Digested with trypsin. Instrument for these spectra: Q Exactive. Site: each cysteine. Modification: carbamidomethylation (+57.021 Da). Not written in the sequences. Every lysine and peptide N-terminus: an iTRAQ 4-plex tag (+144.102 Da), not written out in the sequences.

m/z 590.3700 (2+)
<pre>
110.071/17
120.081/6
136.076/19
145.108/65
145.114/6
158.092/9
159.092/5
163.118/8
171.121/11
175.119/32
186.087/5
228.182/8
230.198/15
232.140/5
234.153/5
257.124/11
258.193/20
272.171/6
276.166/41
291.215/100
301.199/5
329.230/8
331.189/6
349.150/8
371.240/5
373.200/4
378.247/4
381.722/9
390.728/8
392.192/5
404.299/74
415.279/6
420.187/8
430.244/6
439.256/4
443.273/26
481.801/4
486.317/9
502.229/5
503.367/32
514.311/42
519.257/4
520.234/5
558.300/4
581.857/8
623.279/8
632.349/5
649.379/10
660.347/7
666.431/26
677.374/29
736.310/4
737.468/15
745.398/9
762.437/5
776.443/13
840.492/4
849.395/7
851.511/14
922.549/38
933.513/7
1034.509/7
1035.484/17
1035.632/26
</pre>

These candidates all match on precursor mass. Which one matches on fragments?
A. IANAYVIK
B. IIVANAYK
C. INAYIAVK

Which one? A, IANAYVIK. b and y ions matched to peaks: 13 for A, 3 for B and 5 for C.

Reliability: 0.99
Peak annotations:
136.076 imm(Y)
145.108 tag ion
158.092 int(AN-CO)
186.087 int(AN)
230.198 a1+
257.124 int(ANA)
258.193 b1+
291.215 y1+
329.230 b2+
349.150 int(NAY)
404.299 y2+
415.279 a3+
420.187 int(ANAY)
443.273 b3+
486.317 a4+
503.367 y3+
514.311 b4+
581.857 precursor-NH3++
649.379 a5+
660.347 b5-NH3+
666.431 y4+
677.374 b5+
737.468 y5+
776.443 b6+
851.511 y6+
922.549 y7+